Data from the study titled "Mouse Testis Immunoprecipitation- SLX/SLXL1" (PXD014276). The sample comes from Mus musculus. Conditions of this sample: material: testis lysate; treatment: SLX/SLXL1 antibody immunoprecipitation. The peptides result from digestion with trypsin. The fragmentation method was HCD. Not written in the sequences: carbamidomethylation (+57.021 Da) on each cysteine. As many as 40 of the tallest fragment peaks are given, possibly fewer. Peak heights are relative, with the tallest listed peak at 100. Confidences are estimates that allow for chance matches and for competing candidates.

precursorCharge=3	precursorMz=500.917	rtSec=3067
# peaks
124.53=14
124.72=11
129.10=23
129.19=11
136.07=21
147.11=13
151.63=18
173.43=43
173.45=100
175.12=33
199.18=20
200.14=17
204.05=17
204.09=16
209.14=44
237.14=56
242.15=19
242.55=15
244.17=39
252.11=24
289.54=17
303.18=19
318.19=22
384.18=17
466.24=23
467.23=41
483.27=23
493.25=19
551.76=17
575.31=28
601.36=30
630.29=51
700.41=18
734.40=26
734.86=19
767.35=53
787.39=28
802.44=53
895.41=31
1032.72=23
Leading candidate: HNLQLQHYYER
Estimated probability: 99%
Mods: none; Chemical formula: C67H97N21O19; Calculated mass: 1499.7270 Da; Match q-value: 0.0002; From protein: Centrosome and spindle pole associated protein 1 (Cspp1, B2RX88); Species: Mus musculus; Order not shown by the fragments: H1-N2, L3-Q4, Y9-E10
Assignments:
* 175.12 = y1
* 467.23 = y3
* 630.29 = y4
* 767.35 = y5
* 384.18 = y5^2
* 895.41 = y6
* 252.11 = b2
* 493.25 = b4
* 734.40 = b6
* 136.07 = imm Y